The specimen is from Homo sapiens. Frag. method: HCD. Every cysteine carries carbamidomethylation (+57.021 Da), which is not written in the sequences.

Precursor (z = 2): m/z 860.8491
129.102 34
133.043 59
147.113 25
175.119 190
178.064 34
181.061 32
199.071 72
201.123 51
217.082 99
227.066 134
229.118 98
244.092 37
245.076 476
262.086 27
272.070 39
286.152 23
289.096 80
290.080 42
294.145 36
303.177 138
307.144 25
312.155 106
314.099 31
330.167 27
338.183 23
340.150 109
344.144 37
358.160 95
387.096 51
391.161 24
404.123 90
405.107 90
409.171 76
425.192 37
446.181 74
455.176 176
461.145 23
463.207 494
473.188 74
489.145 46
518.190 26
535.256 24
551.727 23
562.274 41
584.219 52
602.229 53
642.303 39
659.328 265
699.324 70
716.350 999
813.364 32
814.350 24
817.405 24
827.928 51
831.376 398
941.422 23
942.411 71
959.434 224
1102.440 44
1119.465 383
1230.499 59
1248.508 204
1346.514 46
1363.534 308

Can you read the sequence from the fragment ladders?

The precursor ion (m/z 860.8491, charge 2+) has a neutral mass of 1719.684 Da.

Here is the y series, read from the C-terminus and starting from water plus a proton (19.018):
y1 175.119: +156.101 = R
y2 303.177: +128.058 = Q
y3 463.207: +160.030 = C(+57.02)
y4 562.274: +99.067 = V
y5 659.328: +97.054 = P
y6 716.350: +57.022 = G
y7 831.376: +115.026 = a mass that would fit D
y8 959.434: +128.058 = Q
y9 1119.465: +160.031 = C(+57.02)
y10 1248.508: +129.043 = E
y11 1363.534: +115.026 = D
MH+ - last y ion: 357.16 = residues not identified by this step

For the b series, read from the N-terminus and start from a proton (1.007):
b2 245.076: +244.069 = possibly D + E, or M(+15.99) + P (order not shown)
b3 358.160: +113.084 = L/I
b4 473.188: +115.028 = D
b5 602.229: +129.041 = E

The steps fix (244.069 Da)LDECQ(115.026 Da)GPVCQR, where a mass stands for residues that they leave open. Mass does not tell L from I, so L stands for either.

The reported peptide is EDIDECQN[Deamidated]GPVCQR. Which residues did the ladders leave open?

244.069 Da is ED, whose residues add up to 244.070.
115.026 Da is N[Deamidated], whose residues add up to 115.027.
The peptide's calculated mass is 1719.683 Da.

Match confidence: firm, 99%
Labelled peaks:
mz,ion
716.350,y6
463.207,y3
245.076,b2
831.376,y7
1119.465,y9
1363.534,y11
659.328,y5
959.434,y8
1248.508,y10
175.119,y1
455.176,b4-H2O
303.177,y2
227.066,b2-H2O
340.150,b3-H2O
217.082,a2
229.118,DI internal
358.160,b3
405.107,DEC internal
404.123,CQN[Deamidated] internal
289.096,CQ internal
473.188,b4
446.181,y3-NH3
942.411,y8-NH3
699.324,y6-NH3
133.043,immonium C(cam)
1230.499,y10-H2O
602.229,b5
584.219,b5-H2O
387.096,DEC-H2O internal
201.123,DI-CO internal
1346.514,y11-NH3
1102.440,y9-NH3
290.080,EC internal
562.274,y4
272.070,EC-H2O internal
642.303,y5-NH3
244.092,QN[Deamidated] internal
344.144,DID internal
330.167,a3
262.086,EC-CO internal
518.190,IDEC internal
814.350,y7-NH3
286.152,y2-NH3
461.145,CQN[Deamidated]G internal
551.727,y9-NH3++